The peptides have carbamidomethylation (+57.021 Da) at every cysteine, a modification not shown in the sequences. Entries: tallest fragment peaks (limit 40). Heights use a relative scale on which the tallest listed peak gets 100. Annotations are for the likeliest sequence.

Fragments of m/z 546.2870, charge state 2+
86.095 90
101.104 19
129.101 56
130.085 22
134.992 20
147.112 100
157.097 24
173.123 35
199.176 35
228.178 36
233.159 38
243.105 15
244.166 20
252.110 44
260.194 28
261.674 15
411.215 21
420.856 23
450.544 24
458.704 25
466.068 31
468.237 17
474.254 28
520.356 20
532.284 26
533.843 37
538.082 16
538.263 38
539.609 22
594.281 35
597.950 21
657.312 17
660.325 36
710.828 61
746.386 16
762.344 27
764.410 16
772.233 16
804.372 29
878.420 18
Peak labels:
147.112	y1+ +K
260.194	y2+ +I
520.356	y4+ +IF
764.410	y6+ +DE
468.237	y8++ +GN
157.097	b1+ +[Formyl]-K
130.085	y1-NH3+
129.101	a1+
86.095	Imm-L/I
Matches:
- [Formyl]-KGNDEIFIK, 50%
- K[Formyl]GNDEIFIK, 30%
The doubt is over which residue is modified.
Source protein: Hyaluronan/mRNA-binding protein domain-containing protein (L484_024026, W9RPW5); Residues: 303-311; Measured neutral mass: 1090.559 Da

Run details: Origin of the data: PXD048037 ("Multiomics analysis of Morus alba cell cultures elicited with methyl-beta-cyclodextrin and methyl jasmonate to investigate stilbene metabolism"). Sampled organism(s): Morus alba. Experimental condition: material: suspension culture cells; extract: total protein, phenol extraction, tryptic digest; treatment: control (unelicited); time: 72 h. Proteolysis: trypsin. Spectra were acquired by CID fragmentation; the instrument was 6550 iFunnel Q-TOF LC/MS.